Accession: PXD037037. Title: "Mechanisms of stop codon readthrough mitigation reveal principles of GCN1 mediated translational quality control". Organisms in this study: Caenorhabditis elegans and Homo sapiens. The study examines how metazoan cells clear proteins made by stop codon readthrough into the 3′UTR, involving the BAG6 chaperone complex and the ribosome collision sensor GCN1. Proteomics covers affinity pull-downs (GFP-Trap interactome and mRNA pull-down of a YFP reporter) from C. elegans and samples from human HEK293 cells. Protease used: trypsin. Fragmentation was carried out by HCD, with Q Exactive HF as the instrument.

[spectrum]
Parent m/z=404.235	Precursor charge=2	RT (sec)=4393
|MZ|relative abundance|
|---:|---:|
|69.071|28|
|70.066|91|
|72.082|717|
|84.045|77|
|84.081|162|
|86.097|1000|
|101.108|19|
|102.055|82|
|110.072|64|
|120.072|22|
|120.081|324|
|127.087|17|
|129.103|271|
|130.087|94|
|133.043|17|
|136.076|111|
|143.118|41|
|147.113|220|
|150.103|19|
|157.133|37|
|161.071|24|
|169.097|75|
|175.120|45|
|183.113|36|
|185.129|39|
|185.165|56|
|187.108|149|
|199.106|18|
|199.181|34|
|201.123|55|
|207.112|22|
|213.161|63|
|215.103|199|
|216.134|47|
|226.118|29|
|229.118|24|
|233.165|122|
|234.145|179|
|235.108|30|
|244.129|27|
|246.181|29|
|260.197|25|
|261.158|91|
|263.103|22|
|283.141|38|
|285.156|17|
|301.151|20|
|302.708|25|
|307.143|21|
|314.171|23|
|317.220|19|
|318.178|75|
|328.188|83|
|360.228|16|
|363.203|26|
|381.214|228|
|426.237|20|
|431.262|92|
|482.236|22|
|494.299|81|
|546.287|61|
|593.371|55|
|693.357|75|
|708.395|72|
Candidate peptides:
1) AIEIFSK (doubtful)
2) VDVLYAK (doubtful)
More than one peptide fits the precursor and some of the fragments.
Precursor neutral mass: 806.455 Da
What each peak is for the leading candidate: [(147.113, "y1 +K"), (234.145, "y2 +S"), (381.214, "y3 +F"), (494.299, "y4 +I"), (185.129, "b2 +AI"), (314.171, "b3 +E"), (129.103, "y1-H2O"), (130.087, "y1-NH3"), (216.134, "y2-H2O"), (363.203, "y3-H2O"), (157.133, "a2"), (84.045, "imm. E-H2O"), (84.081, "imm. K-NH3"), (86.097, "imm. L/I"), (101.108, "imm. K"), (102.055, "imm. E"), (120.081, "imm. F")]